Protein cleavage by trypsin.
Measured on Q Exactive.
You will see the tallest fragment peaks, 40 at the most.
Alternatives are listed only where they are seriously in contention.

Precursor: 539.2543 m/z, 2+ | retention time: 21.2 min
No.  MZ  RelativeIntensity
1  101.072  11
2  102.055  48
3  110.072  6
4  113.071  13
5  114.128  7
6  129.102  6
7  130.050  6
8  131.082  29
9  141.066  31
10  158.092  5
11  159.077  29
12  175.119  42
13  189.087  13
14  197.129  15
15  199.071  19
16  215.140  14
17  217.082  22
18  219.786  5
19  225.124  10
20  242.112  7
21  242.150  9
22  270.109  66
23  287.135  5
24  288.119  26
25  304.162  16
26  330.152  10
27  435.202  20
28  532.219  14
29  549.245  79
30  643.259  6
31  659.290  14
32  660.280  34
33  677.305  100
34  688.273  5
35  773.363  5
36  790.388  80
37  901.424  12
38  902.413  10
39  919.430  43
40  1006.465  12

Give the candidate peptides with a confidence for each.
ASELQNMER
Confidence: very high

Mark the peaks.
  101.07 imm. Q
  102.06 imm. E
  131.08 a2
  141.07 b2-H2O
  158.09 y1-NH3
  159.08 b2
  175.12 y1
  189.09 internal-SE-CO
  199.07 internal-SE-H2O
  217.08 internal-SE
  242.15 internal-LQ
  270.11 b3-H2O
  287.14 y2-NH3
  288.12 b3
  304.16 y2
  330.15 y5-H2O²⁺
  435.20 y3
  532.22 y4-NH3
  549.25 y4
  659.29 y5-H2O
  660.28 y5-NH3
  677.31 y5
  773.36 y6-NH3
  790.39 y6
  901.42 y7-H2O
  902.41 y7-NH3
  919.43 y7
  1006.47 y8

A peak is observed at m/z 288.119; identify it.
For m/z 288.119, the assignment is b3: the first 3 residues (ASE), charge 1+.

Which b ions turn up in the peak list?
b2 and b3.

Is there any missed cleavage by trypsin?
No missed cleavages.